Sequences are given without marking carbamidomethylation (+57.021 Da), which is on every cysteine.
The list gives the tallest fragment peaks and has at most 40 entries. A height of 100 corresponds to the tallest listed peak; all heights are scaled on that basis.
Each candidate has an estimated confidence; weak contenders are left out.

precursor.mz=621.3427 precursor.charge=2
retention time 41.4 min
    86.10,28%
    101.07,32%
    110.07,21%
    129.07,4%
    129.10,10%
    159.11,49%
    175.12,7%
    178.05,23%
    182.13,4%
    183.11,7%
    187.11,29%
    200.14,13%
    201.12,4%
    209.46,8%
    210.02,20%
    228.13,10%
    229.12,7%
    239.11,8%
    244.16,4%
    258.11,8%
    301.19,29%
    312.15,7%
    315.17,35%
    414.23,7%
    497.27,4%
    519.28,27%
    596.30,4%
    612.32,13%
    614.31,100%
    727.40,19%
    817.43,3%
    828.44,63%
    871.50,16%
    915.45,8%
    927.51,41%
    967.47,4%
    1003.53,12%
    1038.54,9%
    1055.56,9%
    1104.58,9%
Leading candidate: SVQVTIPTDGPK
Confidence: 99%
Modifications: none | Formula: C54H92N14O19 | Calculated mass: 1240.6663 Da | Share of listed intensity explained: 75% | Bond coverage: 7 of 11 | From protein: Uncharacterized protein (RAM_06030, A0A9R0NSA1) | Position in protein: 168-179
Matched peaks: imm(L/I) 86.10, imm(Q) 101.07, y1-H2O 129.10, a2 159.11, internal VT-H2O 183.11, b2 187.11, internal VQ-CO 200.14, internal VT 201.12, internal VQ 228.13, y2 244.16, y3 301.19, b3 315.17, b4 414.23, b5-H2O 497.27, y10-H2O(2+) 519.28, y6-H2O 596.30, y6 614.31, y7 727.40, y8 828.44, y9 927.51, y10-NH3 1038.54, y10 1055.56

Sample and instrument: The sample under study is from Amycolatopsis mediterranei S699. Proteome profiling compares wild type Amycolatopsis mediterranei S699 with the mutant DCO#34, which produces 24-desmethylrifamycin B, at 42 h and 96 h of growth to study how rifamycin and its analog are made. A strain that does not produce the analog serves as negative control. The sample: material: cells. Proteolytic enzyme: trypsin. Note that the instrument was Q Exactive.